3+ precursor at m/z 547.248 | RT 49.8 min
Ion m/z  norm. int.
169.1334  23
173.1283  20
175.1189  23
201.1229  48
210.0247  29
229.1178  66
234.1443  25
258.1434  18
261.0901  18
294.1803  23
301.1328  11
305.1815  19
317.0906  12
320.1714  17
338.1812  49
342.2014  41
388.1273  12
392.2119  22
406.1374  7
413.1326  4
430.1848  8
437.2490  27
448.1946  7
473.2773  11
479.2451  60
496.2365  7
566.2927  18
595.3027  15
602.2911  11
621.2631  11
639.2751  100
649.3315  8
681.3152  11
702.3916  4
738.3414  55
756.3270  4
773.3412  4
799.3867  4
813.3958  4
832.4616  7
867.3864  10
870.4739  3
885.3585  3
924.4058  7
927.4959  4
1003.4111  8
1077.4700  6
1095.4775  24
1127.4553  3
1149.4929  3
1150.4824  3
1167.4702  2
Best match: VELMENGEVC(+57.02)SSASK
How sure: confident
Modified residues: carbamidomethylation on C10
Molecular formula: C65H110N18O27S2
Theoretical neutral mass: 1638.7229 Da
Backbone bonds with an ion: 10 of 14
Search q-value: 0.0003
Neutral mass: 1638.722 Da
Marked peaks:
ion	m/z
y6	639.2751
b2	229.1178
y5	479.2451
y7	738.3414
a2	201.1229
b3	342.2014
y2	234.1443
y4	392.2119
y3	305.1815
int(ME)	261.0901
y6-18	621.2631
y8	867.3864
y9	924.4058
int(C(+57.02)SSA)	406.1374
b7	773.3412
b7-17	756.3270
b8-17	885.3585

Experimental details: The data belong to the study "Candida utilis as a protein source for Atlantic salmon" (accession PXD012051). The material is from Salmo salar. Proteolysis was carried out with trypsin. The data come from Q Exactive.